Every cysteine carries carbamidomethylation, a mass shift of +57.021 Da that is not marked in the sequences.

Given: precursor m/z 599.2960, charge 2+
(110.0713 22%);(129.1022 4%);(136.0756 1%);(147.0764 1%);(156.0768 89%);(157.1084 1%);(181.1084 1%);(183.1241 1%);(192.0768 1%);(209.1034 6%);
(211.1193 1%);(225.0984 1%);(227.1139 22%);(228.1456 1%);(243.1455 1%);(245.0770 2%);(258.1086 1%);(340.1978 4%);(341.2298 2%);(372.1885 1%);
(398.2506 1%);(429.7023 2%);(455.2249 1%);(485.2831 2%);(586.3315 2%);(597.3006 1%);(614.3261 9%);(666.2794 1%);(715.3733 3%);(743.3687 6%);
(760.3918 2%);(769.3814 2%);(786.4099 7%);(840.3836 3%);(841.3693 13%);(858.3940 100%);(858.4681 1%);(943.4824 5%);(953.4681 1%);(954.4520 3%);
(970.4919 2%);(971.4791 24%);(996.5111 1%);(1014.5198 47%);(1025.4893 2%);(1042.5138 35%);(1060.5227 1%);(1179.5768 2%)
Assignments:
858.39 b8
156.08 y1
1014.52 a10
1042.51 b10
971.48 b9
227.11 y2
110.07 Imm-H
841.37 b8-NH3
614.33 b6
209.10 y2-H2O
743.37 b7
943.48 a9
340.20 y3
954.45 b9-NH3
715.37 a7
840.38 b8-H2O
485.28 b5
1025.49 b10-NH3
341.23 b3
429.70 b8^2
245.08 internal ED
586.33 a6
455.22 y4
398.25 b4
228.15 b2
597.30 b6-NH3
953.47 b9-H2O
243.15 b5^2
211.12 b2-NH3
372.19 b7^2
First choice: RAIGSEEDLAH (very high)
Modified residues: none | Theoretical neutral mass: 1196.5786 Da | Precursor error: -0.9 ppm | Intensity explained: 92% | Backbone bonds with an ion: 9 of 10 | Protein match: cysteine desulfurase (nfs-1, O61741) | Location: 348-358 | Termini: one end was not made by the enzyme

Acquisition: The sample under study is from Caenorhabditis elegans. Sample details: strain: syp-4::ha(ie29); gfp::cosa-1(meIs8); genotype: HA-tagged SYP-4, GFP-tagged COSA-1; material: meiotic nuclei from germline; time: young adult (48 hours after L1); medium: peptone-enriched nematode growth medium with E. coli OP50; treatment: bait: anti-HA antibody (SYP-4::HA); extract: anti-HA immunoprecipitation, in-gel digestion. Proteins were digested with chymotrypsin.